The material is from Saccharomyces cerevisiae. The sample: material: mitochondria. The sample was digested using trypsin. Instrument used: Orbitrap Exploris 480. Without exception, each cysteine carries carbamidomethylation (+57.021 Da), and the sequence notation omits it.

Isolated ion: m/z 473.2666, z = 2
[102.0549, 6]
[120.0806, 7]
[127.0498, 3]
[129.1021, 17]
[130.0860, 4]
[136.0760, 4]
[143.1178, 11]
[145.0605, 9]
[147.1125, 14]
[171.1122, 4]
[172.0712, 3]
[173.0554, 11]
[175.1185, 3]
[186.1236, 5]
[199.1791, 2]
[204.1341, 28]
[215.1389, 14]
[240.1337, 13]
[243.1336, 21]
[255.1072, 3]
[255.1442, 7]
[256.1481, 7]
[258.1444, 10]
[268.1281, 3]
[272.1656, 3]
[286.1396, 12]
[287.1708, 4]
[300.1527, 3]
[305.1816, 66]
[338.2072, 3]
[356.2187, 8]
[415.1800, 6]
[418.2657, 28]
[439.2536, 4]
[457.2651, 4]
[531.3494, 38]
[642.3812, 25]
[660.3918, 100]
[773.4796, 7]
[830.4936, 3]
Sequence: DGIELITGK [confident]
PTMs: none; Elemental formula: C41H72N10O15; Theoretical neutral mass: 944.5179 Da; Precursor error: +0.8 ppm; Bonds covered: 8 of 8; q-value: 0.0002; Source protein: Large ribosomal subunit protein mL44 (MRPL3, P36516); Position in protein: 240-248; Protein's organism: Saccharomyces cerevisiae; Order not fixed by the main ion series: none
Identified fragments: 102.0549 imm. E, 129.1021 y1-18, 130.0860 y1-17, 143.1178 internal GI-28, 145.0605 a2, 147.1125 y1, 171.1122 internal GI, 173.0554 b2, 186.1236 y2-18, 204.1341 y2, 215.1389 internal IT, 243.1336 internal IE, 258.1444 a3, 268.1281 b3-18, 286.1396 b3, 287.1708 y3-18, 300.1527 internal GIE, 305.1816 y3, 338.2072 internal IEL-18, 356.2187 internal IEL, 415.1800 b4, 418.2657 y4, 457.2651 internal ELIT, 531.3494 y5, 642.3812 y6-18, 660.3918 y6, 773.4796 y7, 830.4936 y8